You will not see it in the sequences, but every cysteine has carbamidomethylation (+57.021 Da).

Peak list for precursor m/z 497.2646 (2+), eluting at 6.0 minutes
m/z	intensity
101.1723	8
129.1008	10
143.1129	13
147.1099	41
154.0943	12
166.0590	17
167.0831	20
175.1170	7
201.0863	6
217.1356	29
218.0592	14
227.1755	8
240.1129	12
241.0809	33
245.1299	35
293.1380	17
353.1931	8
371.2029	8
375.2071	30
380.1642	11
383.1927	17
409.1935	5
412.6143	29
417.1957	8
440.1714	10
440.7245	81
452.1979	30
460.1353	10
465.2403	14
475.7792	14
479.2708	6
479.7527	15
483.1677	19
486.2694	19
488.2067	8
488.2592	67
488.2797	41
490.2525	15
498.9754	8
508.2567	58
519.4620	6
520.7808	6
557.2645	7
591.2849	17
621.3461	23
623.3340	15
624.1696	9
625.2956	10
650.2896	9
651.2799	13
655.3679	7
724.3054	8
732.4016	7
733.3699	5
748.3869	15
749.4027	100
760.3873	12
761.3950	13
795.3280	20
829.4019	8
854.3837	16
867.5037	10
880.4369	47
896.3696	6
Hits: {"IMQLHHSK": "90%"}
Intensity explained: 50%
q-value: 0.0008
Protein match: Superoxide dismutase [Mn], mitochondrial (SOD2, P04179)
Position in protein: 46-53
Taxon: Homo sapiens
Identified fragments: y1-H2O = 129.1008; y1 = 147.1099; a2 = 217.1356; b2 = 245.1299; y3-H2O = 353.1931; y3 = 371.2029; y6++ = 375.2071; y7++ = 440.7245; b4 = 486.2694; precursor-H2O++ = 488.2592; y4-H2O = 490.2525; y4 = 508.2567; y5 = 621.3461; b5 = 623.3340; y6 = 749.4027; b6 = 760.3873; b7-H2O = 829.4019; y7 = 880.4369

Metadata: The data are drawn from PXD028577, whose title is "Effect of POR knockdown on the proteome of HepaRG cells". The sample was sourced from Homo sapiens. Conditions of this sample: strain: HepaRG; material: differentiated HepaRG cells; genotype: vector control. Cleaved with trypsin. Spectra were acquired on 6550 iFunnel Q-TOF LC/MS.